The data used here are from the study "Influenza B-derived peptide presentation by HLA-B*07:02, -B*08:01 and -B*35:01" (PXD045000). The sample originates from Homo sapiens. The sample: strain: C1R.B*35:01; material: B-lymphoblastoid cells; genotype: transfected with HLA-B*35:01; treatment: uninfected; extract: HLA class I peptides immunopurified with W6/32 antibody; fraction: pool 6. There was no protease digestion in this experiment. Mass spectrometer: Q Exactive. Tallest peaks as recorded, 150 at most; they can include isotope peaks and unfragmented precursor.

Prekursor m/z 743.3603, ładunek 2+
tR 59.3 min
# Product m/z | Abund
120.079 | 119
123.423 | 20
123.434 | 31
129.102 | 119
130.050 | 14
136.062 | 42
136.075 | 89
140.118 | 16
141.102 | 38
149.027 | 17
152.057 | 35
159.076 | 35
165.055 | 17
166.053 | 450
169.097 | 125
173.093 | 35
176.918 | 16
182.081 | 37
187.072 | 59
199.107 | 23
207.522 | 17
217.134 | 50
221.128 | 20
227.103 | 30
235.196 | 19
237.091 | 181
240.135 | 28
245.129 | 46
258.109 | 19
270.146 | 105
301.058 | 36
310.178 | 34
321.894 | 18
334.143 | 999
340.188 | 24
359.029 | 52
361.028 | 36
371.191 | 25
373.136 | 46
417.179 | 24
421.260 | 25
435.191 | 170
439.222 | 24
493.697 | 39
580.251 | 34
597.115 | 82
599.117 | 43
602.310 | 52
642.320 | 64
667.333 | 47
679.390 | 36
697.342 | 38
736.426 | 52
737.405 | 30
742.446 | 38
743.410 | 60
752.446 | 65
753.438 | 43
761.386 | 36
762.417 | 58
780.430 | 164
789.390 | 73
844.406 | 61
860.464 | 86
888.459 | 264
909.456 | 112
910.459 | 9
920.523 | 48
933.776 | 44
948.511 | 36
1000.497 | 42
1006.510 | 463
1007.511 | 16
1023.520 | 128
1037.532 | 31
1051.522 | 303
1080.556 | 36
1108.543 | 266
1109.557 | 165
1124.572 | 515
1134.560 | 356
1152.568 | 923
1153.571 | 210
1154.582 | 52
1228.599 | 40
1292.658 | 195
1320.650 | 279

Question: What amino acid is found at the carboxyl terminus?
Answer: That is methionine (M).

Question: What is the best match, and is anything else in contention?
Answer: DAADIRFVYTPAM(+15.99)
Conf.: 0.99

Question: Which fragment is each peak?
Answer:
166.053  y(1) +M(+15.99)
237.091  y(2) +A
334.143  y(3) +P
435.191  y(4) +T
1000.497  y(8)
1228.599  y(10) +DI
187.072  b(2) +DA
258.109  b(3) +A
373.136  b(4) +D
642.320  b(6) +IR
789.390  b(7) +F
888.459  b(8) +V
1051.522  b(9) +Y
1152.568  b(10) +T
1320.650  b(12) +PA
173.093  y(2)-CH4SO
270.146  y(3)-CH4SO
371.191  y(4)-CH4SO
417.179  y(4)-H2O
1134.560  b(10)-H2O
159.076  a(2)
860.464  a(8)
1023.520  a(9)
1124.572  a(10)
1292.658  a(12)
141.102  internal-PA-CO
169.097  internal-PA
199.107  internal-TP
120.079  imm F
136.075  imm Y
1153.571  b(10) isotope
1154.582  b(10) 2nd isotope